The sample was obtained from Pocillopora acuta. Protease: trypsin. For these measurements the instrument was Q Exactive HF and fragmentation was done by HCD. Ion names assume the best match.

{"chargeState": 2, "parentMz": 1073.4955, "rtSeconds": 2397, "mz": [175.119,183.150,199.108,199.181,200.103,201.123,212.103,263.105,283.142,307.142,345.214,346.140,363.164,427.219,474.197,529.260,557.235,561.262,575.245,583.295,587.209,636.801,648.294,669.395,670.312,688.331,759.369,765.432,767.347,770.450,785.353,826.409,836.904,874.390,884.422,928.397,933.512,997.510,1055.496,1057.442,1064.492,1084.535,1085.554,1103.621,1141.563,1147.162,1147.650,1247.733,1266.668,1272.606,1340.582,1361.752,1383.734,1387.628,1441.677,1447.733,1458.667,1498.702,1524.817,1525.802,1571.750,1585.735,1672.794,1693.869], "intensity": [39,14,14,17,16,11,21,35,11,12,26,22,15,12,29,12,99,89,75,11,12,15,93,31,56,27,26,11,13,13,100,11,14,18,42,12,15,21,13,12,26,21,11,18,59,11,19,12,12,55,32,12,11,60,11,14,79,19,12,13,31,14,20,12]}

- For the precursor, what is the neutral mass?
  2144.976 Da, calculated as (m/z − 1.00728) × 2.

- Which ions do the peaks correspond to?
  y1+: 175.119
AQ internal: 200.103
SL internal: 201.123
b3+: 346.140
YAQ internal: 363.164
b4+: 474.197
b5-H2O+: 557.235
y5+: 561.262
b5+: 575.245
y12++: 636.801
y6+: 648.294
b6+: 688.331
b7+: 759.369
y7-H2O+: 767.347
y7+: 785.353
y16++: 836.904
b8+: 874.390
y8+: 884.422
y9+: 997.510
precursor-H2O++: 1064.492
y10+: 1084.535
y11+: 1141.563
y12+: 1272.606
y13+: 1387.628
y14+: 1458.667
b14+: 1498.702
y15+: 1571.750
b15+: 1585.735
y16+: 1672.794

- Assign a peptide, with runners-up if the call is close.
  (-17.03)-QYAQTLADMGSLVHSPSSDR
Probability: 99%
Further peaks fit a co-eluting peptide: IISQLSVQHAAVNYPLTDYGLYTPNLPTK (3+, m/z 1072.90): y3+ 345.214, y6+ 669.395, y11+ 1266.668, b13+ 1361.752, b14+ 1524.817